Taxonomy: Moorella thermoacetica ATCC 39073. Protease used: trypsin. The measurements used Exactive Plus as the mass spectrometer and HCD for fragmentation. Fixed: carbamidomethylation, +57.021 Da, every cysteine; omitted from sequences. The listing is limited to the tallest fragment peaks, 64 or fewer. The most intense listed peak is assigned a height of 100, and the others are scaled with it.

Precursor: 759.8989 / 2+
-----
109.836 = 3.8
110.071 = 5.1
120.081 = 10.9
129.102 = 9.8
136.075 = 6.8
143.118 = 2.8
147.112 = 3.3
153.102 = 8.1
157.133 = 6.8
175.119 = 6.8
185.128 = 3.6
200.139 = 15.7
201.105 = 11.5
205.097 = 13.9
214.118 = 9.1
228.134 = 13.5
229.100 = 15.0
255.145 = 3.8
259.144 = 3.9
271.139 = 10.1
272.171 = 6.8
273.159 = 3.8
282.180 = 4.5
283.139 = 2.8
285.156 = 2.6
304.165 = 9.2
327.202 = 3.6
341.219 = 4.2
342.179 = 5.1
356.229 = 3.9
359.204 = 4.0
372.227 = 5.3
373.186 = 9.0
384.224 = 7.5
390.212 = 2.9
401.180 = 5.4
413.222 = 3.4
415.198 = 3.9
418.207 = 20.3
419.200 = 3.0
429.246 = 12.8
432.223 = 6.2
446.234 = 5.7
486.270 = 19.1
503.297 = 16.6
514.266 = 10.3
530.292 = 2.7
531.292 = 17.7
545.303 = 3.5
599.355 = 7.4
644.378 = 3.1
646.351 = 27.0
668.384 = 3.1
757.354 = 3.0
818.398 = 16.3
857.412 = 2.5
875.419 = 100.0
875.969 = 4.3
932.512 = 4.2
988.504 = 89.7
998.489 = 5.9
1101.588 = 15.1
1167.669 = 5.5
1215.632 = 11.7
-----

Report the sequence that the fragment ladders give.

A precursor at m/z 759.8989 with charge 2+ means a neutral mass of 1517.783 Da.

y-ion series, C-terminus onward, starting at 19.018 (water plus a proton):
y1 175.119: +156.101 = R
y2 272.171: +97.052 = P
y3 359.204: +87.033 = S
y4 446.234: +87.030 = S
y5 545.303: +99.069 = V
y6 646.351: +101.048 = T
y8 818.398: +172.047 = possibly D + G
y9 875.419: +57.021 = G
y10 988.504: +113.085 = L/I
y11 1101.588: +113.084 = L/I
y12 1215.632: +114.044 = N
Whole peptide (MH+) minus the last y ion: 303.16 = possibly F + R

Take a proton (1.007) as the start and read the b series from the N-terminus:
b2 205.097: +204.090 = possibly F + G
b3 304.165: +99.068 = V
b4 418.207: +114.042 = N
b5 531.292: +113.085 = L/I
b6 644.378: +113.086 = L/I

That gives {204.090}VNLLG{172.047}TVSSPR; these steps do not settle the rest. Mass does not tell L from I, so L stands for either.

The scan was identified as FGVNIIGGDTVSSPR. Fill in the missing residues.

204.090: FG, 204.090 by calculation
172.047: GD, 172.048 by calculation
Peptide mass: 1517.784 Da (calculated).

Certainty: high, 99%
Explained peaks: {"immonium F": 120.08, "y1": 175.12, "internal NI-CO": 200.14, "b2": 205.10, "internal VN": 214.12, "internal NI": 228.13, "y2-NH3": 255.15, "internal GVN": 271.14, "y2": 272.17, "b3": 304.17, "internal VNI": 327.20, "internal NII": 341.22, "y3-NH3": 342.18, "y3": 359.20, "internal GVNI": 384.22, "a4": 390.21, "b4-NH3": 401.18, "b4": 418.21, "y4": 446.23, "a5": 503.30, "b5-NH3": 514.27, "b5": 531.29, "y5": 545.30, "b6": 644.38, "y6": 646.35, "y8": 818.40, "y9-H2O": 857.41, "y9": 875.42, "y10": 988.50, "y11": 1101.59, "y12": 1215.63}
Probably mixed in: ALPMIATENPAPLKEVATPGQK, charge 3, m/z 759.41; its peaks: y1 147.11, b2 185.13, b3 282.18, b4 413.22, y4 429.25, y5 530.29, y11 1167.67